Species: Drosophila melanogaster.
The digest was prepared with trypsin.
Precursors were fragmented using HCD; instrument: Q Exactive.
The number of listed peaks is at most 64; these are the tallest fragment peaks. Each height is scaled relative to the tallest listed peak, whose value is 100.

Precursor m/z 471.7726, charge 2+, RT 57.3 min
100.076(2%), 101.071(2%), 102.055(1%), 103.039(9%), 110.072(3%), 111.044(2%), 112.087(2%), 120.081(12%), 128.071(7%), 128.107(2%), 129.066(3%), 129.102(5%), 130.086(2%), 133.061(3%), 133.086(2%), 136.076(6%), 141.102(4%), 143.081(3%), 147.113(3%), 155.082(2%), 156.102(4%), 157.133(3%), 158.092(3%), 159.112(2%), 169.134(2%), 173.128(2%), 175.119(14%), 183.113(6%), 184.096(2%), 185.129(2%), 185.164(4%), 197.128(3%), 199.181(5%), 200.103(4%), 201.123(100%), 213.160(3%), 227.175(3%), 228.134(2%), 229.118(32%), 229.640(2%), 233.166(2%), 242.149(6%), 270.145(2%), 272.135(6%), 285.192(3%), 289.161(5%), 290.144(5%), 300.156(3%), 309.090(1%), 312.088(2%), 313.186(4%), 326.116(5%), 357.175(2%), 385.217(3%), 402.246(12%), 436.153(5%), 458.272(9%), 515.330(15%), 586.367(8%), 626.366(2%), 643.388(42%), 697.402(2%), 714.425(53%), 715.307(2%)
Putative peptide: DLAGALINR
Reliability: 0.99
Precursor error: +1.3 ppm; Matched intensity: 72%; Backbone bonds with an ion: 7 of 8; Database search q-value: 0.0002; From protein: LD11307p (Dmel\CG8545, A1Z909); Protein positions: 374-382; Organism: Drosophila melanogaster; Order taken from the database: D1-L2
Ions assigned: 101.071 int AG-28, 112.087 Imm-R-17, 129.066 int AG, 157.133 int LA-28, 158.092 y1-17, 175.119 y1, 185.129 int LA, 199.181 int LI-28, 200.103 int AGA, 201.123 a2, 227.175 int LI, 228.134 int IN, 229.118 b2, 242.149 int LAG, 272.135 y2-17, 289.161 y2, 300.156 b3, 313.186 int LAGA, 357.175 b4, 385.217 y3-17, 402.246 y3, 515.330 y4, 586.367 y5, 626.366 y6-17, 643.388 y6, 697.402 y7-17, 714.425 y7